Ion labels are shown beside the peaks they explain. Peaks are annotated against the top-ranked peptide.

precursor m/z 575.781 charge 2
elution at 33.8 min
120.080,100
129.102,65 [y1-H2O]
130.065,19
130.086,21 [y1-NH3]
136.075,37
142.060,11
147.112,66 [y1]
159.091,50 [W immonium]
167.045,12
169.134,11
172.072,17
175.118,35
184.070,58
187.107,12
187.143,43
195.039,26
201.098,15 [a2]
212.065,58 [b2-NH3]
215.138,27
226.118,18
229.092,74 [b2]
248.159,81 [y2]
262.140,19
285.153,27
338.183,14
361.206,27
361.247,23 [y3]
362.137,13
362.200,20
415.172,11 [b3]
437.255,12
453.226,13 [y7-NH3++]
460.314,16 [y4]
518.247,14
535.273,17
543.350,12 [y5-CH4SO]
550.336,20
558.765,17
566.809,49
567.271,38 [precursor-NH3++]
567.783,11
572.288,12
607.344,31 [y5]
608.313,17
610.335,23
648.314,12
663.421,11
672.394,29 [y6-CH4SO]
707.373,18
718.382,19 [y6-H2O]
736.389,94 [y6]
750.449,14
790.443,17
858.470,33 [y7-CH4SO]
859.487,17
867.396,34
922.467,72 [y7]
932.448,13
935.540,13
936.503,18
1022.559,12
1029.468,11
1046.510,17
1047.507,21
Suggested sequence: NNWEM(ox)VITK
P(correct): 99%
Molecular formula: C50H79N13O16S
Monoisotopic mass: 1149.5488 Da
Cleavages seen: 7 of 8
Source protein: MMS19 nucleotide excision repair protein (mms-19, O76384)
Organism: Caenorhabditis elegans

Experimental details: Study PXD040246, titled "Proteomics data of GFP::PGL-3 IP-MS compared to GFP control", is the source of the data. Sample species: Caenorhabditis elegans. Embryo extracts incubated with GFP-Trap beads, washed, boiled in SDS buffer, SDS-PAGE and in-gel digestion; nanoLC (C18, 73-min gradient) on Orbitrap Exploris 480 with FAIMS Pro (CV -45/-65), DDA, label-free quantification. Peptides were generated by digestion with trypsin. Spectra were acquired by HCD fragmentation; the instrument was Orbitrap Exploris 480.